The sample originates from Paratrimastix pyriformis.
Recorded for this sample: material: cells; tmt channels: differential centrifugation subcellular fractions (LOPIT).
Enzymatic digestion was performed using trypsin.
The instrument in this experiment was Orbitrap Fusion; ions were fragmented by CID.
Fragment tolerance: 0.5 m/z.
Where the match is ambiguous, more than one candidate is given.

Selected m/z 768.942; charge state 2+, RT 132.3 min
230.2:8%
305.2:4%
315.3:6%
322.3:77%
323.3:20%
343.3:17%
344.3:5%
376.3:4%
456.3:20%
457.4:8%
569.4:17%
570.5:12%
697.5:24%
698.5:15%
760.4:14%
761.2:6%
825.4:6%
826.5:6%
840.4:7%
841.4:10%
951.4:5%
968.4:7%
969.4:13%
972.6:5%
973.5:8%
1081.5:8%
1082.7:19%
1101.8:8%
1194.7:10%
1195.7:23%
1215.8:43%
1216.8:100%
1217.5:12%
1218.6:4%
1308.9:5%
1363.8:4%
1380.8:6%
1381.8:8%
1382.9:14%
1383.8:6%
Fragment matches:
ion	m/z
y2+ +FR	322.3
y7+	840.4
y8+ +Q	968.4
y9+ +L	1081.5
y10+ +L	1194.7
b1+ +(+229.16)-L	343.3
b2+ +L	456.3
b3+ +L	569.4
b4+ +Q	697.5
b6+ +AG	825.4
b7+ +F	972.6
b9+ +QD	1215.8
y2-NH3+	305.2
y6-H2O++	376.3
y8-NH3+	951.4
b8-H2O+	1082.7
a1+	315.3
b2+ isotope	457.4
Suggested sequence: (+229.16)-LLLQAGFQDFR [secure, 99%]
Matched intensity: 48%; Backbone bonds with an ion: 7 of 10; Taxon: Paratrimastix pyriformis; Neutral mass: 1535.869 Da; Residues the ladder does not order: A5-G6, Q8-D9, F10-R11